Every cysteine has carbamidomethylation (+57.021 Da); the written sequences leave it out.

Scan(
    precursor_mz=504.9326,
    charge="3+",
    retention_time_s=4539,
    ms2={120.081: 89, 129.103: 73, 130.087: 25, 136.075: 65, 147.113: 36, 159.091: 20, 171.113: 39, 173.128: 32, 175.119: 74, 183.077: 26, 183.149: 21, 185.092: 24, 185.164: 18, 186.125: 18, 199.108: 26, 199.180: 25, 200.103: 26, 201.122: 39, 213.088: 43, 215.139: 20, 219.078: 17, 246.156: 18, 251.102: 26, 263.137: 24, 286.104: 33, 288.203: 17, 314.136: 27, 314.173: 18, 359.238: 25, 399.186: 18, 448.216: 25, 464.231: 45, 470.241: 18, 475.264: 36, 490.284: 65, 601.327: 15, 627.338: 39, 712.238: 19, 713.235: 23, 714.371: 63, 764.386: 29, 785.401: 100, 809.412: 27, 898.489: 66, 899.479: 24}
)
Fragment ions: 175.12 (y1), 246.16 (y2), 359.24 (y3), 490.28 (y4), 627.34 (y5), 314.17 (y5^2), 714.37 (y6), 785.40 (y7), 898.49 (y8), 199.11 (b2), 314.14 (b3), 171.11 (a2)
Leading candidate: TPDTSLLASHMLAR
Match probability: 99%
Competing matches: nothing close
Mods: none
Elemental formula: C64H109N19O21S
Bonds covered: 10 of 13
Taxon: Rattus norvegicus
Observed mass: 1511.776 Da
Order not fixed by the main ion series: T1-P2, T4-L6

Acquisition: Source organism: Rattus norvegicus. The study asks how sympathetic neurons affect cardiomyocyte network dynamics and conduction, using neonatal rat cardiomyocyte monocultures and sympathetic stellate neuron–cardiomyocyte co-cultures. Label-free proteomics compared co-cultures with myocyte monocultures. Only the co-culture runs are in this set. Proteins were digested with trypsin. Source instrument: Q Exactive.